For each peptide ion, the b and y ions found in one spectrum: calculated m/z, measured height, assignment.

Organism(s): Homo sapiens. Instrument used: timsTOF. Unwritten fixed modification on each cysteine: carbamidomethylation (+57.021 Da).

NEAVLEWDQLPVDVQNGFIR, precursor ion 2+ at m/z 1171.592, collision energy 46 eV
288.203 76 y(2)
315.130 49 b(3)
414.198 71 b(4)
492.293 95 y(4)
656.325 33 b(6)
948.490 23 y(8)
957.431 42 b(8)
1085.490 33 b(9)
1144.611 100 y(10)
1198.574 36 b(10)
1500.781 50 y(13)

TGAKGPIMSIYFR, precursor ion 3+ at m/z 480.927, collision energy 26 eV
378.707 68 b(8)^2+
422.223 95 b(9)^2+
485.251 89 y(3)
598.335 65 y(4)
625.367 71 b(7)
685.367 88 y(5)
756.407 38 b(8)
843.439 100 b(9)

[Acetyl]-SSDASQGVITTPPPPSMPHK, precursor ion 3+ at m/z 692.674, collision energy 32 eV
381.224 41 y(3)
403.146 50 b(4)
445.731 98 y(8)^2+
490.178 46 b(5)
494.258 99 y(9)^2+
675.258 45 b(7)
696.350 20 y(6)
729.892 49 y(14)^2+
774.326 100 b(8)
793.403 73 y(7)
793.922 78 y(15)^2+
837.438 36 y(16)^2+
887.411 54 b(9)
890.455 90 y(8)
930.470 43 y(18)^2+
987.508 31 y(9)
988.458 30 b(10)
1088.556 40 y(10)
1189.603 50 y(11)
1302.688 59 y(12)